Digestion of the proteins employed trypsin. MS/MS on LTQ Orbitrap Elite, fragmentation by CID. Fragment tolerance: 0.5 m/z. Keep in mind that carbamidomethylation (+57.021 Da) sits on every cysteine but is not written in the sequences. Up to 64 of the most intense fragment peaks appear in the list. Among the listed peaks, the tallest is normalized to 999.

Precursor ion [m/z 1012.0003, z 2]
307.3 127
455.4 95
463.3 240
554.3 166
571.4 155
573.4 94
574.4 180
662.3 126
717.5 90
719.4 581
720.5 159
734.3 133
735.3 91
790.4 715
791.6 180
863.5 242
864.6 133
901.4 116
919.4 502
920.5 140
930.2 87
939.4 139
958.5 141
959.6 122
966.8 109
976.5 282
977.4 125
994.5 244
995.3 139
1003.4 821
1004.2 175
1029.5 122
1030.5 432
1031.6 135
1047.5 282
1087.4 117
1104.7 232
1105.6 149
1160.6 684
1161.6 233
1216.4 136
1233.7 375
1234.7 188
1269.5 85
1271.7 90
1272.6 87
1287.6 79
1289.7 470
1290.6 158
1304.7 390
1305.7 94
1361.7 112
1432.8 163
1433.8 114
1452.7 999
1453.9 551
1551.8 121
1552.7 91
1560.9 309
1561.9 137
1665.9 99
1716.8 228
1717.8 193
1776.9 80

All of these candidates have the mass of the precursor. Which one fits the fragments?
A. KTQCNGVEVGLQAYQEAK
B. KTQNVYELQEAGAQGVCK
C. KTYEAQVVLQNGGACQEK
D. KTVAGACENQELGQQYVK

Option: B; peptide: KTQNVYELQEAGAQGVCK.

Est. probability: 99%
What each peak is: 307.3 y2; 455.4 b4-NH3; 463.3 y4; 554.3 b5-NH3; 571.4 b5; 573.4 y5-H2O; 574.4 y5-NH3; 662.3 y6; 719.4 y7; 720.5 y7+i; 734.3 b6; 790.4 y8; 791.6 y8+i; 863.5 b7; 864.6 b7+i; 901.4 y9-H2O; 919.4 y9; 920.5 y9+i; 958.5 b8-H2O; 976.5 b8; 977.4 b8+i; 1003.4 precursor-H2O²⁺; 1029.5 y10-H2O; 1030.5 y10-NH3; 1031.6 y10-NH3+i; 1047.5 y10; 1104.7 b9; 1105.6 b9+i; 1160.6 y11; 1161.6 y11+i; 1233.7 b10; 1234.7 b10+i; 1271.7 y12-H2O; 1287.6 b11-NH3; 1289.7 y12; 1290.6 y12+i; 1304.7 b11; 1305.7 b11+i; 1361.7 b12; 1432.8 b13; 1433.8 b13+i; 1452.7 y13; 1453.9 y13+i; 1551.8 y14; 1552.7 y14+i; 1560.9 b14; 1561.9 b14+i; 1665.9 y15; 1716.8 b16; 1717.8 b16+i; 1776.9 y16-NH3